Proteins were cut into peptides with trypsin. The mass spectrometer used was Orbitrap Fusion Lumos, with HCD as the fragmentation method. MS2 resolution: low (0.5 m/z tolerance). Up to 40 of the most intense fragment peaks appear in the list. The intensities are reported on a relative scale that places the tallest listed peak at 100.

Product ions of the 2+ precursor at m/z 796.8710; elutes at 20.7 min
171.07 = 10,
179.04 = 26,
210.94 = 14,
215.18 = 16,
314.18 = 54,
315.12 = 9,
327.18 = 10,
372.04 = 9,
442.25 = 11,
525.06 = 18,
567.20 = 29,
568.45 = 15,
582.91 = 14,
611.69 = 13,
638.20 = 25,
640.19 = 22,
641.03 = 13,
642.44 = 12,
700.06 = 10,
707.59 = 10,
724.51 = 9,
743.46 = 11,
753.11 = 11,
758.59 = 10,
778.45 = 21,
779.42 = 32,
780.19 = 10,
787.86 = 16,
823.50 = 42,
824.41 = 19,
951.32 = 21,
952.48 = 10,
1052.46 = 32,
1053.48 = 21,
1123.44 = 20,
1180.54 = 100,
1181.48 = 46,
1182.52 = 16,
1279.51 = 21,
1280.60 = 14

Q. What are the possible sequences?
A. VDVVGATQGQAGSC(cm)SR
Certainty: 99%

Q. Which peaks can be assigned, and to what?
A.
- 567.20: y5
- 638.20: y6
- 823.50: y8
- 951.32: y9
- 1052.46: y10
- 1123.44: y11
- 1180.54: y12
- 1279.51: y13
- 640.19: y13²⁺
- 215.18: b2
- 314.18: b3
- 642.44: b7
- 442.25: a5
- 787.86: precursor-H2O²⁺
- 824.41: y8 13C
- 952.48: y9 13C
- 1053.48: y10 13C
- 1181.48: y12 13C
- 1280.60: y13 13C